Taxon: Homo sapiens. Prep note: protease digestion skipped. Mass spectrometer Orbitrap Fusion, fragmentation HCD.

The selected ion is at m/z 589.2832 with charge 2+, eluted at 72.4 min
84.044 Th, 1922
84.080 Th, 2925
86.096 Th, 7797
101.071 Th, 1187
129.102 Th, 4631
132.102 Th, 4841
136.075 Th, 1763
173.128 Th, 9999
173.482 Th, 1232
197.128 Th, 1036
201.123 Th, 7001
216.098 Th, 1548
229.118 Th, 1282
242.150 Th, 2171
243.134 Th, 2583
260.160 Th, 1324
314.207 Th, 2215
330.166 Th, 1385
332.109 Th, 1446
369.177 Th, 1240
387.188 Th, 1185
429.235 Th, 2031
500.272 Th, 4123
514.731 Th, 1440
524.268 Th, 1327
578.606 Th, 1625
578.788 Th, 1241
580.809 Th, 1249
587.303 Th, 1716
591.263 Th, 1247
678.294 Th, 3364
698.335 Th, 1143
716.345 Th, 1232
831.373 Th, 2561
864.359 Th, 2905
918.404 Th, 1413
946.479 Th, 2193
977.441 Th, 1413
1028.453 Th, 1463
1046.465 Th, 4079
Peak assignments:
m/z 132.102: y1
m/z 260.160: y2
m/z 591.263: y5
m/z 678.294: y6
m/z 864.359: y8
m/z 977.441: y9
m/z 201.123: b2
m/z 314.207: b3
m/z 429.235: b4
m/z 500.272: b5
m/z 587.303: b6
m/z 716.345: b7
m/z 831.373: b8
m/z 918.404: b9
m/z 1046.465: b10
m/z 242.150: y2-H2O
m/z 243.134: y2-NH3
m/z 330.166: y3-NH3
m/z 698.335: b7-H2O
m/z 1028.453: b10-H2O
m/z 173.128: a2
m/z 216.098: int SQ
m/z 229.118: int ID
m/z 332.109: int SED
m/z 387.188: int IDAS
m/z 84.044: E-H2O immonium
m/z 86.096: L/I immonium
m/z 101.071: Q immonium
Matches:
- SLIDASEDSQL: firm, 99%
Chemical formula: C48H80N12O22
Explained intensity: 78%
Cleavages seen: 9 of 10
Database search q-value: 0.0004
Protein: UBX domain-containing protein 7 (UBXN7, O94888)
Protein positions: 280-290
Order not fixed by the main ion series: S1-L2